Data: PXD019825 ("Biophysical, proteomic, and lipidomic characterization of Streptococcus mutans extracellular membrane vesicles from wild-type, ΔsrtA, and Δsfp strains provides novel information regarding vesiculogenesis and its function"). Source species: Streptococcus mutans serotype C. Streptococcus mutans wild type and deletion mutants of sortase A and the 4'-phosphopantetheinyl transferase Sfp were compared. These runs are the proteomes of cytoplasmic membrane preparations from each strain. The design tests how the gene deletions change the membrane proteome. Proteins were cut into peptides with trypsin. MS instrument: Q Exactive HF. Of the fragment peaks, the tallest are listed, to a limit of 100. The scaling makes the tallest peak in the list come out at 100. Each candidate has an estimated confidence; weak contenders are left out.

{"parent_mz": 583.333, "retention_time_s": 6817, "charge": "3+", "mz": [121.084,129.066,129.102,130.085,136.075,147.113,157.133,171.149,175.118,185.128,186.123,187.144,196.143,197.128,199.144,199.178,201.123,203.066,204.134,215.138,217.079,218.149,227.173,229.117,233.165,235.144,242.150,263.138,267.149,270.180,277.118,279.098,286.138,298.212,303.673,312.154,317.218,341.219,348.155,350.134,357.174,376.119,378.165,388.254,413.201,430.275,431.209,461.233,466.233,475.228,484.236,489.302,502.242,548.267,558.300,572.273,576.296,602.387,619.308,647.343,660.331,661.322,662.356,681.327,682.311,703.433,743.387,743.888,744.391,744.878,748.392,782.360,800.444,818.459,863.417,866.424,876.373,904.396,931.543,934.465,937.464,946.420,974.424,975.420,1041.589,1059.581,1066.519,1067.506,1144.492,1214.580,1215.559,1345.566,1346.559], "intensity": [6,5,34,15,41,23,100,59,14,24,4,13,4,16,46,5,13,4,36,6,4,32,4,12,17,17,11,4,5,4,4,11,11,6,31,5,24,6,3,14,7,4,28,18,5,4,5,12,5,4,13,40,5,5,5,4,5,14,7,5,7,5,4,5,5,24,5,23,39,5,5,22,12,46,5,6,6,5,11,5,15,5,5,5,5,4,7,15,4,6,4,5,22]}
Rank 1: VVVYDLGALDTITALGK (very high)
Modifications: none
Monoisotopic mass: 1746.9768 Da
Intensity explained: 43%
Bonds covered: 12 of 16
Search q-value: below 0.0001
Organism: Streptococcus mutans
Order not fixed by the main ion series: Y4-D5, L6-A8
Fragment assignments: {"171.149": "a2", "818.459": "y8", "199.144": "b2", "136.075": "imm. Y", "489.302": "y5", "204.134": "y2", "129.102": "y1-H2O", "378.165": "VYD internal", "703.433": "y7", "317.218": "y3", "147.113": "y1", "388.254": "y4", "130.085": "y1-NH3", "602.387": "y6", "800.444": "y8-H2O", "286.138": "DLG internal", "931.543": "y9", "242.150": "LGA internal", "357.174": "DLGA internal", "298.212": "b3", "1041.589": "y11-H2O", "431.209": "DTIT internal", "576.296": "b5", "186.123": "y2-H2O"}